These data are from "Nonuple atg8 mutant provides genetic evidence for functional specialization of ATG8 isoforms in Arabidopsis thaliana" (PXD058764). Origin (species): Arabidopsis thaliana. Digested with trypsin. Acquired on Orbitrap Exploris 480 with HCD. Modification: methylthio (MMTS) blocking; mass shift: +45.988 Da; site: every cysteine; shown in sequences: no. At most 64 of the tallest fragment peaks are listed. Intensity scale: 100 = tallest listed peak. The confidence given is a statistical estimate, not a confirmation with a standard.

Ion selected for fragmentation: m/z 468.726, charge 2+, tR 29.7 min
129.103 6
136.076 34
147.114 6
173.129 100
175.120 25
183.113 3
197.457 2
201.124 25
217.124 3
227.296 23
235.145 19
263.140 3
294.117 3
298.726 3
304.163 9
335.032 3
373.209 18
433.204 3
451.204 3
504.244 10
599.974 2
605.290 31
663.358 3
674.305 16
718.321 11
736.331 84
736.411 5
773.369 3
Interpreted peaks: a2 173.129 | y6 736.331 | y5 605.290 | b2 201.124 | y1 175.120 | y6-H2O 718.321 | y2 304.163 | b2-H2O 183.113
Plausible peptides:
  TVMTAEER (confidence 99%)
Modified residues: none | Elemental formula: C37H65N11O15S | Backbone bonds with an ion: 4 of 7 | Neutral mass: 935.437 Da